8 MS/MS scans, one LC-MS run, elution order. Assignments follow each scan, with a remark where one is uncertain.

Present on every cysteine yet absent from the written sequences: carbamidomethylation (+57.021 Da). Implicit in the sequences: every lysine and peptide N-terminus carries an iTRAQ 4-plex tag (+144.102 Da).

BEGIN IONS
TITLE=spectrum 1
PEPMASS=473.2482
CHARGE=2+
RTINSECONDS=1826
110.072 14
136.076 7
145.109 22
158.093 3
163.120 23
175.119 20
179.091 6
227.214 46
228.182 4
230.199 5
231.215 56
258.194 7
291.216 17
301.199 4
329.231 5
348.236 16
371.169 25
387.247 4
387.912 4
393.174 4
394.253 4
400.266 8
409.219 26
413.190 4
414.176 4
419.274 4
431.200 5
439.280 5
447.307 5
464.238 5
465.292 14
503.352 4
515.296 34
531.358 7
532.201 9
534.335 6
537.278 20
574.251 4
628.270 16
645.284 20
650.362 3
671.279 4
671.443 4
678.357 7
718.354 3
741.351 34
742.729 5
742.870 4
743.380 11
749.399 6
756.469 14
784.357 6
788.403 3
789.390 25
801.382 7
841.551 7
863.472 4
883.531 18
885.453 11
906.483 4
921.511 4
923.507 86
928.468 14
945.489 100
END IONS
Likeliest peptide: IAADYAR and a sodium ion in place of a proton (+21.982 Da), position not fixed by the fragments
Reliability: 0.40
Alternatives: none
Precursor neutral mass: 944.482 Da
Explained peaks:
mz,ion
945.489,precursor
409.219,y3
145.109,whole tag
175.119,y1
537.278,b4
400.266,b3
136.076,imm Y
258.194,b1
329.231,b2
464.238,precursor-H2O(2+)
230.199,a1
671.279,y6-NH3
158.093,y1-NH3

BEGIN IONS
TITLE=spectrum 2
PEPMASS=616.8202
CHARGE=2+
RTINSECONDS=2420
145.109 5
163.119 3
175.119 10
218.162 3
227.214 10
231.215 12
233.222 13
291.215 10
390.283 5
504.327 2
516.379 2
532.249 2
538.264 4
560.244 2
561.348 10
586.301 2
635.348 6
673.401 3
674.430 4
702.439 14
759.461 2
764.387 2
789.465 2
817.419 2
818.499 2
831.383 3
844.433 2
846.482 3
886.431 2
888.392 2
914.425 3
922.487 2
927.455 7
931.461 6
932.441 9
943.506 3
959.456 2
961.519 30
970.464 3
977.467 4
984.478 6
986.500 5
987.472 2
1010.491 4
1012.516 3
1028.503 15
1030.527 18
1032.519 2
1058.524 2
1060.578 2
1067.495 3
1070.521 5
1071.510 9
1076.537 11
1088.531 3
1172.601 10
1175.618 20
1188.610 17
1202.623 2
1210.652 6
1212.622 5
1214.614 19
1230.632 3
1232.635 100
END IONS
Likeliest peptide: TYEIQASVR with a sodium ion in place of a proton (+21.982 Da) (unlocalised)
Reliability: 0.40
Alternatives: none
Precursor neutral mass: 1231.626 Da
Explained peaks:
mz,ion
1232.635,precursor
1030.527,a8
175.119,y1
931.461,a7
145.109,whole tag
970.464,y8-NH3
673.401,y6
218.162,a1
532.249,a3
959.456,b7
1058.524,b8
560.244,b3

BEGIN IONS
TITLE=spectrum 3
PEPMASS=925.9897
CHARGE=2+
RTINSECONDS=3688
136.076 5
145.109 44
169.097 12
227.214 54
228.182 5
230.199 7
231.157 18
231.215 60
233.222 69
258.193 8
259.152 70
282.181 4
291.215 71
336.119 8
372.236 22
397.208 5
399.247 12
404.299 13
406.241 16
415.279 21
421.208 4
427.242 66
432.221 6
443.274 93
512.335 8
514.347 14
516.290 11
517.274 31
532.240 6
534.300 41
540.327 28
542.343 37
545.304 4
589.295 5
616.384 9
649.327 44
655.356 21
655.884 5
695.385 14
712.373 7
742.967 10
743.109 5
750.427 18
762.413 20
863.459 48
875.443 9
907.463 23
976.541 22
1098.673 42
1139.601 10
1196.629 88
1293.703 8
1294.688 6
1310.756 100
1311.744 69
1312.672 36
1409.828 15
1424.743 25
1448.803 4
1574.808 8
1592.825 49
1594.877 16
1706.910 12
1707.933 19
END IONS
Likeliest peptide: NPALN[Deamidated]GYITIDQDK
Reliability: 0.99
Alternatives: none
Elemental formula: C76[13C]6H131N19[15N]2O27
Monoisotopic mass: 1849.9665 Da
Protein's organism: Neisseria gonorrhoeae
Precursor neutral mass: 1849.965 Da
Explained peaks:
mz,ion
1196.629,y9
291.215,y1
259.152,b1
427.242,b3
1592.825,y13
863.459,y6
649.327,y4
145.109,whole tag
534.300,y3
517.274,y3-NH3
540.327,b4
1424.743,y11
976.541,y7
655.356,b5
762.413,y5
231.157,a1
406.241,y2
399.247,a3
169.097,internal PA
516.290,y3-H2O
1139.601,y8
875.443,b7
336.119,internal N[Deamidated]GY
512.335,a4
1574.808,y13-H2O
712.373,b6
397.208,internal PALN[Deamidated]
136.076,imm Y
282.181,internal PAL

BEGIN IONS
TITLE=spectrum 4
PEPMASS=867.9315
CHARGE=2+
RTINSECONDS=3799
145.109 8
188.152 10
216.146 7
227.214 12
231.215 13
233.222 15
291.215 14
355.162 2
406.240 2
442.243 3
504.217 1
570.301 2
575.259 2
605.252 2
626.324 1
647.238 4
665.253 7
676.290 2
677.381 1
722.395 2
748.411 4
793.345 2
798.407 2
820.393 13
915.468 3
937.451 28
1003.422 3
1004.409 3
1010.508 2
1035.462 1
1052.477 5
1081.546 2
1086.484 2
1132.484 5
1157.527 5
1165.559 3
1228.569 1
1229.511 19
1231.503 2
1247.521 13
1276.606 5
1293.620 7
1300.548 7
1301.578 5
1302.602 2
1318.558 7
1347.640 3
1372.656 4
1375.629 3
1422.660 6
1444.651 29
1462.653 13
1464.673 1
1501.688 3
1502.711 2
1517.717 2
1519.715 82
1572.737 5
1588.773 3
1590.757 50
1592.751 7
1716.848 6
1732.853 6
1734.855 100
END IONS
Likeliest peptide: APEQLDAFAGYDK and a sodium ion in place of a proton (+21.982 Da), position not fixed by the fragments
Reliability: 0.90
Alternatives: none
Protein's organism: Neisseria gonorrhoeae
Precursor neutral mass: 1733.848 Da
Explained peaks:
mz,ion
1734.855,precursor
1519.715,y12
1444.651,b12
291.215,y1
820.393,b6
188.152,a1
145.109,whole tag
216.146,b1
1293.620,y10
1422.660,y11
1276.606,y10-NH3
1052.477,y8
915.468,y7
1165.559,y9
442.243,b3
570.301,b4
406.240,y2
355.162,internal PEQ
676.290,internal PEQLD[Cation:Na]A
605.252,internal PEQLD[Cation:Na]
1035.462,y8-NH3
626.324,y4

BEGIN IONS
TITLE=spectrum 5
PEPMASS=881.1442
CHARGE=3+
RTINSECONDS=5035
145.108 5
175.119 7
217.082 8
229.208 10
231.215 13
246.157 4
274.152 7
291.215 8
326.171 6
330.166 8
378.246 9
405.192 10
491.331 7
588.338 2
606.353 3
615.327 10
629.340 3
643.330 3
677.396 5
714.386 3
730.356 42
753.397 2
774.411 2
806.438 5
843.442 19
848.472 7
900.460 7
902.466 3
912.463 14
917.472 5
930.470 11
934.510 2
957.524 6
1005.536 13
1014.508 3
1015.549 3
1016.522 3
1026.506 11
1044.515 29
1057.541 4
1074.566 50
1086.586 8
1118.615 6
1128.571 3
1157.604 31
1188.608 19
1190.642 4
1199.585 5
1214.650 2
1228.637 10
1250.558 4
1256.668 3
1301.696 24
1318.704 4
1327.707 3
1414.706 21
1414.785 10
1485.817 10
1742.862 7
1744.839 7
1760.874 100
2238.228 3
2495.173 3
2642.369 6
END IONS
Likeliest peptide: KDVNPDEAVAVGAAIQGEVLSGGR isolated at M+1
Reliability: 0.90
Alternatives: none
Elemental formula: C107[13C]6H190N32[15N]2O38
Monoisotopic mass: 2639.4122 Da
Protein's organism: Neisseria gonorrhoeae
Precursor neutral mass: 2640.411 Da (M+1 peak)
Explained peaks:
mz,ion
1157.604,b8
175.119,y1
957.524,b6
145.108,whole tag
902.466,y9
1256.668,b9
1015.549,y10
1327.707,b10
1214.650,y13
588.338,y6
774.411,y8

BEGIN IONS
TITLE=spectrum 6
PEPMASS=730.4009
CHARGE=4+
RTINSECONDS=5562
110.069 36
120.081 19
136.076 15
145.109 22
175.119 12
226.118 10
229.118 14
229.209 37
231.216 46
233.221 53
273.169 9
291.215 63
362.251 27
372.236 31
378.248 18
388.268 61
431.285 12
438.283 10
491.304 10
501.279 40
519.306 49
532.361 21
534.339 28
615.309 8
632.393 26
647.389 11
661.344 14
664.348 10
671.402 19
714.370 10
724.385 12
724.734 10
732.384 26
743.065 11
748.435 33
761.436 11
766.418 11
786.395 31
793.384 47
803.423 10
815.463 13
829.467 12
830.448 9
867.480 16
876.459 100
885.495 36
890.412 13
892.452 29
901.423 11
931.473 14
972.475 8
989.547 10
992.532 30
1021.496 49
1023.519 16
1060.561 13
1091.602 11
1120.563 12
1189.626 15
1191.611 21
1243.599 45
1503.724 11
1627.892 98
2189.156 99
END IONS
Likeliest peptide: GAVFIEDLAEVPPGATLVYSAHGVSK isolated at M+3
Reliability: 0.99
Alternatives: none
Elemental formula: C128[13C]6H211N31[15N]2O39
Monoisotopic mass: 2914.5684 Da
Protein's organism: Neisseria gonorrhoeae
Precursor neutral mass: 2917.574 Da (M+3 peak)
Explained peaks:
mz,ion
876.459,b7
1627.892,y15
291.215,y1
519.306,b4
110.069,imm H
372.236,b3
992.532,y8
534.339,y4
632.393,b5
145.109,whole tag
671.402,y5
120.081,imm F
378.248,y2
136.076,imm Y
1189.626,b10
829.467,y7
1091.602,y9
761.436,b6
226.118,internal PGA
989.547,b8
273.169,b2

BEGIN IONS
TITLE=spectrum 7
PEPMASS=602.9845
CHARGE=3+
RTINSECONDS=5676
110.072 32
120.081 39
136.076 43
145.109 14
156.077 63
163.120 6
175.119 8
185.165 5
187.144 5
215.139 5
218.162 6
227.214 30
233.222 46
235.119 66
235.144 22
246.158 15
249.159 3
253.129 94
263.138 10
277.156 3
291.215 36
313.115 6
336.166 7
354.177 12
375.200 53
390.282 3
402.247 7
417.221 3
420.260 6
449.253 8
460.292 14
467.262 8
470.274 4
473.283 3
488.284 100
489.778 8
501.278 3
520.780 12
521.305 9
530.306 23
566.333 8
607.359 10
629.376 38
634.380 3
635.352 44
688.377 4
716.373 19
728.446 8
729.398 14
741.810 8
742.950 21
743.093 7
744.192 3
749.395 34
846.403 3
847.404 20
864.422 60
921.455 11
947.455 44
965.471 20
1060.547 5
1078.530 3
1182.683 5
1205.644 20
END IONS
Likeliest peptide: TELFNDTIYVLTPH
Reliability: 0.99
Alternatives: none
Elemental formula: C81[13C]3H127N18[15N]O25
Monoisotopic mass: 1805.9322 Da
Precursor neutral mass: 1805.932 Da
Explained peaks:
mz,ion
488.284,b3
253.129,y2
235.119,y2-H2O
156.077,y1
864.422,b6
375.200,b2
635.352,b4
947.455,b7-H2O
136.076,imm Y
120.081,imm F
749.395,b5
110.072,imm H
235.144,internal YV-CO
965.471,b7
246.158,b1
460.292,a3
729.398,y6
145.109,whole tag
520.780,y9-H2O(2+)
354.177,y3
263.138,internal YV
607.359,a4
467.262,y4
566.333,y5
449.253,y4-H2O
336.166,y3-H2O
218.162,a1
187.144,internal TI-CO
1060.547,b8-H2O
215.139,internal TI
470.274,b3-H2O
277.156,internal IY
249.159,internal IY-CO

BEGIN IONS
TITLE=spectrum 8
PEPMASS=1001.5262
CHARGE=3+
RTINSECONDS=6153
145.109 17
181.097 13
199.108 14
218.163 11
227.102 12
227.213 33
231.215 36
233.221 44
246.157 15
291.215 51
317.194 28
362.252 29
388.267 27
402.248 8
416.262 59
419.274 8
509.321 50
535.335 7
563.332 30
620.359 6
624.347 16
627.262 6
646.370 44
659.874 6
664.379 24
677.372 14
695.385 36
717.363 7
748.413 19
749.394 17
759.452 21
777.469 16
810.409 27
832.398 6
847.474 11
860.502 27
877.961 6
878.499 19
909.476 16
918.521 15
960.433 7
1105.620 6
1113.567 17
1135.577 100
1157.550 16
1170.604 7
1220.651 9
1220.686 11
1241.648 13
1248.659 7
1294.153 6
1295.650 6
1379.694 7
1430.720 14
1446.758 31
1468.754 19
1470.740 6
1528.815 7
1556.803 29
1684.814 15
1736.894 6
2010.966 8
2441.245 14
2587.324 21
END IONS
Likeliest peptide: TAVFTITLNNVSEPTLPEVDADFAK with a sodium ion in place of a proton (+21.982 Da); the site is not settled
Reliability: 0.90
Alternatives: none
Protein's organism: Neisseria gonorrhoeae
Precursor neutral mass: 3001.557 Da
Explained peaks:
mz,ion
1135.577,y9
416.262,b3
291.215,y1
509.321,y3
646.370,b5-H2O
695.385,y5
1446.758,y12
563.332,b4
1556.803,b13
362.252,y2
317.194,b2
860.502,b7-H2O
388.267,a3
810.409,y6
664.379,b5
759.452,b6-H2O
145.109,whole tag
777.469,b6
909.476,y7
624.347,y4
246.157,b1
1684.814,y14
199.108,internal PT
677.372,y5-H2O
181.097,internal PT-H2O
227.102,internal PE
218.163,a1
1528.815,a13
535.335,a4
1248.659,y10
1294.153,y22(2+)
1736.894,b15-H2O
627.262,internal PEVDAD

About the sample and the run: Sample origin: Neisseria gonorrhoeae. Cells grown 20 h on GC agar, lysed in urea/SDS with sonication, reduced, alkylated, acetone-precipitated, trypsin-digested, iTRAQ 4plex labelled and pooled; high-pH RP fractionation into 12 fractions; nano-LC C18 on Q Exactive. Sample details: material: cells; medium: GC agar; time: 20 h growth; extract: whole-cell lysate, tryptic peptides; itraq channels: reference strain ATCC 49226 (114) and three cephalosporin-resistant clinical isolates (115, 116, 117). The sample was digested using trypsin. The mass spectrometer was Q Exactive.